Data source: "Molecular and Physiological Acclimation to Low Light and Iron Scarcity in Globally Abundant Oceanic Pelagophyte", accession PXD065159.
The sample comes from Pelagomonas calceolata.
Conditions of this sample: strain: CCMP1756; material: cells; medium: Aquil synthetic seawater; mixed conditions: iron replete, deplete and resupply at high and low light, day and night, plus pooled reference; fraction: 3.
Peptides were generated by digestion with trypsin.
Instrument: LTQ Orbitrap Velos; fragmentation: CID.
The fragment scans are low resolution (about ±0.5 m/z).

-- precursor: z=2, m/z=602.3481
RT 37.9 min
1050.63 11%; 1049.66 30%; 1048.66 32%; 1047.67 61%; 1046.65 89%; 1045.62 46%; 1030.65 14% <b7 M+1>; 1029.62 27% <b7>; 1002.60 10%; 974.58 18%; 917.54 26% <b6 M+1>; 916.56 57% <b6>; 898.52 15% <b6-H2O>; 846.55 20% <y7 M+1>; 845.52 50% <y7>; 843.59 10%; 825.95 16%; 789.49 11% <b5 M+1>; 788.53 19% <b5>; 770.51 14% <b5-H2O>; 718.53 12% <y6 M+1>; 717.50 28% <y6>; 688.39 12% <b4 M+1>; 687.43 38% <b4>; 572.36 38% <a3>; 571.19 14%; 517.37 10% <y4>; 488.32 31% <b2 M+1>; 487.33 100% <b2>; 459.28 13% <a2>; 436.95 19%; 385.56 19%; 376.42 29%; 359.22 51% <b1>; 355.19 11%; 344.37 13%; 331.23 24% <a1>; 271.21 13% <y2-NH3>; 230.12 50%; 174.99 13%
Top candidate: [+229.1629]-EQISTQIR
How sure: 99%
Close rivals: none
Mods: a TMT 6/10/11-plex tag on the N-terminus | Chemical formula: C48[13C]4H91N14[15N]O17 | Calculated monoisotopic mass: 1202.6822 Da | Bond coverage: 6 of 7 | Species: Pelagomonas calceolata | Measured neutral mass: 1202.682 Da